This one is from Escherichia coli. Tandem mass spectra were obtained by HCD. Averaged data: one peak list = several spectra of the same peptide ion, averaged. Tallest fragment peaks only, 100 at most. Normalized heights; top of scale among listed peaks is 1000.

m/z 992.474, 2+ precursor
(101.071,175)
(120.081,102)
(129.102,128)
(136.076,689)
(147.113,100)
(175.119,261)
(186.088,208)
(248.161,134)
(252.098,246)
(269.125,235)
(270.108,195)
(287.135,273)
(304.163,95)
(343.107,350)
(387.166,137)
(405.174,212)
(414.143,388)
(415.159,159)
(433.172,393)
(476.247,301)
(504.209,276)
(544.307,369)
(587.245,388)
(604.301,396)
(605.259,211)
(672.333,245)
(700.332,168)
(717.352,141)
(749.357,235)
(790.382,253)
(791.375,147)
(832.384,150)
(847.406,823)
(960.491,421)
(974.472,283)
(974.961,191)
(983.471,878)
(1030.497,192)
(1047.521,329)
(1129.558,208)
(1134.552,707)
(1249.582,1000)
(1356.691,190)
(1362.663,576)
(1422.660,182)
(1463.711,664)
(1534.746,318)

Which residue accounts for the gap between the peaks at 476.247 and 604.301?
For a gap of 128.054, the match is glutamine (Q), with residue mass 128.059.

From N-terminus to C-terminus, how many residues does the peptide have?
18 residues long.

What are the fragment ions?
175.119 -> y1; 304.163 -> y2; 476.247 -> y4; 604.301 -> y5; 790.382 -> y6; 847.406 -> y7; 960.491 -> y8; 1047.521 -> y9; 1134.552 -> y10; 1249.582 -> y11; 1362.663 -> y12; 1463.711 -> y13; 1534.746 -> y14; 186.088 -> b2; 287.135 -> b3; 1030.497 -> y9-NH3; 269.125 -> b3-H2O; 270.108 -> b3-NH3; 433.172 -> b4-NH3; 504.209 -> b5-NH3; 605.259 -> b6-NH3; 717.352 -> b7-H2O; 832.384 -> b8-H2O; 101.071 -> a1; 983.471 -> precursor-H2O^2; 136.076 -> immonium Y; 791.375 -> y6 M+1

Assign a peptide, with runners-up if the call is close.
QGTYATLDSSLGWQATER (0.99)

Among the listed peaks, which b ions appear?
b2 and b3.

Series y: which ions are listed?
y1, y2, y4, y5, y6, y7, y8, y9, y10, y11, y12, y13 and y14.

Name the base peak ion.
The signal at m/z 1249.582 corresponds to y11, namely the last 11 residues (DSSLGWQATER), charge 1+.